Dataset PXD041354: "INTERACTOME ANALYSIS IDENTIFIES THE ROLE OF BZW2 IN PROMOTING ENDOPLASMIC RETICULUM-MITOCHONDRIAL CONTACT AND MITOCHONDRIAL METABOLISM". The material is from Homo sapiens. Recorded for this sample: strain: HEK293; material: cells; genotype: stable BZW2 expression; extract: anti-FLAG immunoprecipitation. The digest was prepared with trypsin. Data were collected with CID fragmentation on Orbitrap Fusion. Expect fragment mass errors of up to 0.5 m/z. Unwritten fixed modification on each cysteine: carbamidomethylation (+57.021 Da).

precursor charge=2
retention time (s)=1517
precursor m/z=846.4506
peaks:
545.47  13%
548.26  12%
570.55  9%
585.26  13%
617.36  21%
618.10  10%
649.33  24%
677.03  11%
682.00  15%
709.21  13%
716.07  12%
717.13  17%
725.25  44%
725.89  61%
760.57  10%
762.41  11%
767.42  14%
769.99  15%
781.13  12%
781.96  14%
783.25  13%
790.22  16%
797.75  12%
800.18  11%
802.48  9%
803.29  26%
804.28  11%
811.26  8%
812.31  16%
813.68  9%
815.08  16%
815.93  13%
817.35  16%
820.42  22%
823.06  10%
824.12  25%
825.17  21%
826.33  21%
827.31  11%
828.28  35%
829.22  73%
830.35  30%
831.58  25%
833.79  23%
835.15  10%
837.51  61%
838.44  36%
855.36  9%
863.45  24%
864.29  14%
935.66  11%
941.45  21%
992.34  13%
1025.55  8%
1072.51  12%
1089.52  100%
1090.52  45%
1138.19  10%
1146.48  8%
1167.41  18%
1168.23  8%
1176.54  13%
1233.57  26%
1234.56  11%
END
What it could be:
1) LESEGSPETLTNLR[+10.0083]K[+8.0142]	99%
PTMs: a heavy SILAC label on R14 and a heavy SILAC label on K15 | Elemental formula: C58[13C]12H120N14[15N]6O27 | Monoisotopic mass: 1690.8856 Da | Precursor mass error: +0.6 ppm | Share of listed intensity explained: 45% | Backbone bonds with an ion: 9 of 14 | Protein: Very-long-chain (3R)-3-hydroxyacyl-CoA dehydratase 3 (HACD3, Q9P035) | Location: 133-147 | Species: Homo sapiens | Precursor neutral mass: 1690.887 Da
Annotated peaks: {"1089.52": "y9", "829.22": "b8", "837.51": "precursor-H2O^2", "725.89": "y13^2", "1090.52": "y9 M+1", "830.35": "b8 M+1", "1233.57": "y11", "649.33": "y5", "863.45": "y7", "617.36": "y11^2", "864.29": "y7 M+1", "992.34": "y8", "1176.54": "y10", "545.47": "y9^2", "1072.51": "y9-NH3", "548.26": "y4", "1234.56": "y11 M+1", "762.41": "y6", "811.26": "b8-H2O", "1025.55": "b10-H2O"}